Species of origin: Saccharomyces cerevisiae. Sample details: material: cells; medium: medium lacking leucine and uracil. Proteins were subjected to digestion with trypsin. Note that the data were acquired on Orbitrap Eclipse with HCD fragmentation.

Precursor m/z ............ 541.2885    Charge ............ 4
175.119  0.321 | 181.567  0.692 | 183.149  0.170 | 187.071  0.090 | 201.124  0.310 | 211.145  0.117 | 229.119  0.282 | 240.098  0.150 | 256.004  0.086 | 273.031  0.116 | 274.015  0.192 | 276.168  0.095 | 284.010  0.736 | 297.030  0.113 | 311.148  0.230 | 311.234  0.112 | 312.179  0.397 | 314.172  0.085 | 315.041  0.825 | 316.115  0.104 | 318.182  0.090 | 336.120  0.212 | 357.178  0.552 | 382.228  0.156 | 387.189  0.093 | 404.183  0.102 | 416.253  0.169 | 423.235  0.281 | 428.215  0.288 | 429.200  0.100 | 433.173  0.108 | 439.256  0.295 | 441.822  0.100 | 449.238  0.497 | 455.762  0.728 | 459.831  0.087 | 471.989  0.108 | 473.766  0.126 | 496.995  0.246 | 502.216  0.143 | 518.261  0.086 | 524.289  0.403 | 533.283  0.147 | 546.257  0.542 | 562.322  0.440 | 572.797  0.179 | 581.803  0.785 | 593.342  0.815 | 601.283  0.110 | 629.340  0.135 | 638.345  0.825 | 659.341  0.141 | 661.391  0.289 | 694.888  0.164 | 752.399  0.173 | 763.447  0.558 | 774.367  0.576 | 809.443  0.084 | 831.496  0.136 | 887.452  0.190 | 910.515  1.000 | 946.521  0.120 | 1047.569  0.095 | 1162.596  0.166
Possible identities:
1) YGDPLLDILDTDK[Acetyl]VIHHR [99%]
Molecular formula: C97H152N26O30
Theoretical neutral mass: 2161.1168 Da
Precursor mass error: +3.8 ppm
Intensity explained: 49%
Residues whose order the peaks leave open: Y1-D3
Assignments:
ion	m/z
y10++	638.35
y9++	581.80
b7	774.37
b5	546.26
y3	449.24
y4	562.32
y8++	524.29
y2	312.18
y1	175.12
internal-LD-CO	201.12
internal-DPLL	439.26
y5	661.39
internal-LD	229.12
b3	336.12
b8	887.45
y9-H2O++	572.80
y12++	752.40
internal-PL-CO	183.15
y6++	416.25
y9	1162.60
y11++	694.89
internal-DTDK[Acetyl]	502.22
b6	659.34
y6	831.50
y10-H2O++	629.34
y7++	473.77
y7	946.52
internal-PL	211.15
b4	433.17
y8	1047.57
internal-TDK[Acetyl]	387.19
a5	518.26